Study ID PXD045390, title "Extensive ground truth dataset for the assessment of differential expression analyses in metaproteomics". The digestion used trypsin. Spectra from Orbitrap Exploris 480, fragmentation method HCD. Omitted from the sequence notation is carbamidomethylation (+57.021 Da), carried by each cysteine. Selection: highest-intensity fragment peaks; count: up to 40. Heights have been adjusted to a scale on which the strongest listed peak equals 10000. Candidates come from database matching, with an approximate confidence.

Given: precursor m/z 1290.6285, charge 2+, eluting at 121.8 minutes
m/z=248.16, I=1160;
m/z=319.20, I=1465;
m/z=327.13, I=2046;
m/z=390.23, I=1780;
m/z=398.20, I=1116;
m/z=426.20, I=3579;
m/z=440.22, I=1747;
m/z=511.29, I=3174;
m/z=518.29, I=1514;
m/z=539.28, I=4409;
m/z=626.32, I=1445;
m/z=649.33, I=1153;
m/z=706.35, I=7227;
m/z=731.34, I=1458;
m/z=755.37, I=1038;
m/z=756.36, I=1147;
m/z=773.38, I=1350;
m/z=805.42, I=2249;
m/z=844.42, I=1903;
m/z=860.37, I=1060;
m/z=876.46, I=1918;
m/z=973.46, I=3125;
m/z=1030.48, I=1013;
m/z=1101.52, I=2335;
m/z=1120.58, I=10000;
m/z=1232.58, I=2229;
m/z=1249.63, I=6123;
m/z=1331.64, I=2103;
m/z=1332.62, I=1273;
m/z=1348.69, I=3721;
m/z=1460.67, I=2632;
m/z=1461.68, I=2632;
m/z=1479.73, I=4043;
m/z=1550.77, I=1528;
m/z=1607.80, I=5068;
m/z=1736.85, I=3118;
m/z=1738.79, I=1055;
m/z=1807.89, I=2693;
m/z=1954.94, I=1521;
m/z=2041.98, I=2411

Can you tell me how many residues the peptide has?
25 residues in total.

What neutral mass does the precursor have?
2579.242 Da, the result of (m/z minus 1.00728) times 2.

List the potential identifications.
{"LPDNVSFAEGAMVEPFAVGMQAATK": "99%"}

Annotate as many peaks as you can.
y2 248.16
y3 319.20
int PDN 327.13
y4 390.23
int PDNV 426.20
b4 440.22
a5 511.29
y5 518.29
b5 539.28
b6 626.32
y6 649.33
y7 706.35
b7-H2O 755.37
b7 773.38
y8 805.42
b8 844.42
y9 876.46
b9 973.46
b10 1030.48
b11 1101.52
y11 1120.58
y12 1249.63
b13 1331.64
y13 1348.69
b14 1460.67
b14+i 1461.68
y14 1479.73
y15 1550.77
y16 1607.80
y17 1736.85
y18 1807.89
y19 1954.94
y20 2041.98

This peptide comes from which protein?
Sorbitol dehydrogenase, determined experimentally to be required for growth on sorbitol (sorD, Q1M604, Rhizobium johnstonii), residues 139 to 163 (other genes whose proteins hold it: 7).

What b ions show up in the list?
b4, b5, b6, b7, b8, b9, b10, b11, b13 and b14.